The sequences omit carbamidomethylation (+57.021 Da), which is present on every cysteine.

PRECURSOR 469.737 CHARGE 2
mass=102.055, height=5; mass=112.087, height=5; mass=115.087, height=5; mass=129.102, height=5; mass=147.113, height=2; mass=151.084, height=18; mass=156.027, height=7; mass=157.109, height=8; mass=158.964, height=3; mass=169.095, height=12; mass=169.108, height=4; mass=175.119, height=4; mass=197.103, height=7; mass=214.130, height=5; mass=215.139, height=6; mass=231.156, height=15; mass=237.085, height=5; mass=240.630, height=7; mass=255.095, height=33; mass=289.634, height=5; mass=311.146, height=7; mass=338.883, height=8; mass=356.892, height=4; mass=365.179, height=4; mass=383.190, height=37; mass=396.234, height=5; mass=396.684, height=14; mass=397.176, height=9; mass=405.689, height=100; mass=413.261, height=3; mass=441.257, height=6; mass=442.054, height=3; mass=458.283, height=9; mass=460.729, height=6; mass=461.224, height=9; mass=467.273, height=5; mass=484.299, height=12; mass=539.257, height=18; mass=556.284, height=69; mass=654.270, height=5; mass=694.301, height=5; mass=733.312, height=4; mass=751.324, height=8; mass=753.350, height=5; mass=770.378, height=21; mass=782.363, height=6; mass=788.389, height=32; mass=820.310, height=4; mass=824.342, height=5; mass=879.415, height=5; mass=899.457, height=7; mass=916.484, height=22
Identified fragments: y_1 +K = 147.11 | y_3 +VD(+21.98) = 383.19 | y_7 = 782.36 | b_2 +RG = 214.13 | b_4 +NL = 441.26 | b_5 +D = 556.28 | b_7(2+) +VD(+21.98) = 396.68 | y_1-18 = 129.10 | y_3-18 = 365.18 | b_2-17 = 197.10 | b_3-17 = 311.15 | b_5-17 = 539.26 | a_4 = 413.26 | precursor-18(2+) = 460.73 | precursor-17(2+) = 461.22 | R-17 immonium = 112.09
Peptide: RGNLDVDK and a sodium ion in place of a proton (+21.982 Da), position not fixed by the fragments
Confidence in the match: 90%
Runners-up: none in contention

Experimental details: Sample species: Rattus norvegicus. Conditions of this sample: method: nanoLC-MS/MS, data-dependent acquisition, label-free. Cleaved with trypsin.